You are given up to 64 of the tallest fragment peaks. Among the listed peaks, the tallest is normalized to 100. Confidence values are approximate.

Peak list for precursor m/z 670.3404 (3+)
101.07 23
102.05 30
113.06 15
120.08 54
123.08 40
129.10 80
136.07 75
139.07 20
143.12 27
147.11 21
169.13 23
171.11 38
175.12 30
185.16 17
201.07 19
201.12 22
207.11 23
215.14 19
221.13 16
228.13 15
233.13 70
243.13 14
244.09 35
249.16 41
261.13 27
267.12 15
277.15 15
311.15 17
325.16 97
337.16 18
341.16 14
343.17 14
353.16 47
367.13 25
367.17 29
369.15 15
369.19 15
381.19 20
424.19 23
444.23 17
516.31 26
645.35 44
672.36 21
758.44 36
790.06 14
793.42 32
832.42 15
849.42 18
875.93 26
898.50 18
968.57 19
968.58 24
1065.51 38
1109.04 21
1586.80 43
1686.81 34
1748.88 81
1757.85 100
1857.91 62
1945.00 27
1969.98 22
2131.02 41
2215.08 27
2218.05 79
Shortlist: unknown
Neutral mass: 2007.999 Da

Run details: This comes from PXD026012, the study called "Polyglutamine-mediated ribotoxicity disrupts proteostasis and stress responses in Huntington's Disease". Species in the dataset: Homo sapiens and Mus musculus. Conditions of this sample: method: HCD, Orbitrap MS/MS peak list (MaxQuant). The protease used was trypsin. These are deconvoluted peaks, so an ion of higher charge, the precursor included, can appear at its 1+ m/z.